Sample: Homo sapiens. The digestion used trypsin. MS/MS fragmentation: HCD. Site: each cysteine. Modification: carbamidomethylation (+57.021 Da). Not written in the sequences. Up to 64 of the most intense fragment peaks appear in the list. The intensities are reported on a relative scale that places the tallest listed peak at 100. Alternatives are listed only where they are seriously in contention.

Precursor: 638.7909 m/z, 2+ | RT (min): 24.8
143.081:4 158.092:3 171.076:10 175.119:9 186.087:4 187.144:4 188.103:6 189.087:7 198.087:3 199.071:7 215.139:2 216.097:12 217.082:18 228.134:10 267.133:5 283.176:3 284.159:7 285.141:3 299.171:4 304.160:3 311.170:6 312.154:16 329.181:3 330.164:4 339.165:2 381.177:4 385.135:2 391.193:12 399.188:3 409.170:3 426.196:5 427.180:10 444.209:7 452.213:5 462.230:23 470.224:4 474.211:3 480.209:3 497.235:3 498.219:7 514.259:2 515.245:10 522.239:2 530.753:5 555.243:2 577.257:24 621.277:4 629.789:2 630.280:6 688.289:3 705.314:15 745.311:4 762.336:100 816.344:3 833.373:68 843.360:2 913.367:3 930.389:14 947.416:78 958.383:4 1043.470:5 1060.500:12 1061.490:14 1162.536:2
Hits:
- N[Deamidated]TLNAGQDASER: very high, 99%
PTMs: deamidation on N1 | Formula: C49H81N17O23 | Error: -1.5 ppm | Cleavages seen: 10 of 11 | From protein: Transmembrane protein 171 (TMEM171, Q8WVE6) | Observed mass: 1275.567 Da
Marked peaks: 158.092: y1-NH3, 175.119: y1, 186.087: int NA, 187.144: int TL-CO, 189.087: a2, 199.071: b2-H2O, 215.139: int TL, 217.082: b2, 228.134: int LN, 299.171: int LNA, 304.160: y2, 311.170: int TLN-H2O, 312.154: b3-H2O, 329.181: int TLN, 330.164: b3, 391.193: y3, 426.196: b4-H2O, 427.180: b4-NH3, 444.209: b4, 462.230: y4, 474.211: y9++, 497.235: b5-H2O, 498.219: b5-NH3, 515.245: b5, 522.239: y10-NH3++, 530.753: y10++, 555.243: b6-NH3, 577.257: y5, 629.789: parent-H2O++, 630.280: parent-NH3++, 688.289: y6-NH3, 705.314: y6, 745.311: y7-NH3, 762.336: y7, 816.344: y8-NH3, 833.373: y8, 930.389: y9-NH3, 947.416: y9, 1043.470: y10-NH3, 1060.500: y10